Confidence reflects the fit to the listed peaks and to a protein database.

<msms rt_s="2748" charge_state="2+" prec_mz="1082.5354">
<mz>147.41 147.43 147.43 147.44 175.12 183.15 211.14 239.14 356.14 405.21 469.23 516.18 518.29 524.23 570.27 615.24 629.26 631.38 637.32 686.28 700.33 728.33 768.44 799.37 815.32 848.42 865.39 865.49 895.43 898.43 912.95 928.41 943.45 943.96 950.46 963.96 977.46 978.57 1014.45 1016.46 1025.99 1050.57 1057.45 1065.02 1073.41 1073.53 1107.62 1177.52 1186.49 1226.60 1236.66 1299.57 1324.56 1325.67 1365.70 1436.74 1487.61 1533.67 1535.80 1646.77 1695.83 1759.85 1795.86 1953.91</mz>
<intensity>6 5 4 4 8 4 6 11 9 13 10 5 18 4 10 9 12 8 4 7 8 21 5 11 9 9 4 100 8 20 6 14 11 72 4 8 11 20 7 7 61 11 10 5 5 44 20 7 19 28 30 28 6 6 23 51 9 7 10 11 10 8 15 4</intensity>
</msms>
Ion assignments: 175.12 [y1], 405.21 [y3], 518.29 [y4], 631.38 [y5], 768.44 [y6], 865.49 [y7], 978.57 [y8], 1107.62 [y9], 1236.66 [y10], 1365.70 [y11], 1436.74 [y12], 1535.80 [y13], 1695.83 [y14], 848.42 [y14++], 912.95 [y15++], 1953.91 [y16], 977.46 [y16++], 1025.99 [y17++], 211.14 [b2], 469.23 [b4], 629.26 [b5], 728.33 [b6], 799.37 [b7], 928.41 [b8], 1057.45 [b9], 1186.49 [b10], 1299.57 [b11], 1533.67 [b13], 1646.77 [b14], 1759.85 [b15], 183.15 [a2], 700.33 [a6], 1073.53 [prec-H2O++], 356.14 [internal-PEE], 516.18 [internal-PEEC[+57.0215]], 615.24 [internal-PEEC[+57.0215]V], 686.28 [internal-PEEC[+57.0215]VA]
Putative peptide: IPEEC[+57.0215]VAEEELPHLLTER
Reliability: near certain
PTMs: carbamidomethylation on C5 | Theoretical neutral mass: 2163.0518 Da | Mass error: +2.1 ppm

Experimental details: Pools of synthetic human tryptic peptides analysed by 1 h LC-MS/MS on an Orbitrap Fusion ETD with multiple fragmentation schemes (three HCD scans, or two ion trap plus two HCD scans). Experimental condition: run type: standard. Spectra were acquired by HCD fragmentation. The peptides are synthetic standards.